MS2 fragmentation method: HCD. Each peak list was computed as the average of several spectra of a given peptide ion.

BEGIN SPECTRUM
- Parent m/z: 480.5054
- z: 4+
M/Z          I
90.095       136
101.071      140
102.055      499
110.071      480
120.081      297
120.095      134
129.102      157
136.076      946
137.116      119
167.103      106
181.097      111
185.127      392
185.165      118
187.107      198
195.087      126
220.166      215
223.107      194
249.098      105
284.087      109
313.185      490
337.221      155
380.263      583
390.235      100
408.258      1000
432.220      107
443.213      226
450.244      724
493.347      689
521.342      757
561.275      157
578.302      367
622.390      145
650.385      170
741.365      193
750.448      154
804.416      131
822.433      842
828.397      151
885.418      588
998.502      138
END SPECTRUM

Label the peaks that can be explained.
101.07 = immonium Q, 102.06 = immonium E, 110.07 = immonium H, 136.08 = immonium Y, 185.13 = y1, 195.09 = HG internal, 313.19 = y3, 337.22 = b3, 380.26 = a4, 408.26 = b4, 443.21 = y8++, 450.24 = y4, 493.35 = a5, 521.34 = b5, 561.28 = y5-NH3, 578.30 = y5, 622.39 = a6, 650.39 = b6, 741.37 = y6, 804.42 = b8-H2O, 822.43 = b8, 828.40 = y7, 885.42 = y8, 998.50 = y9

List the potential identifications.
1. R[Label:13C(6)15N(4)]VAALEGDVLGSYQHGAR[Label:13C(6)15N(4)] [confident, 99%]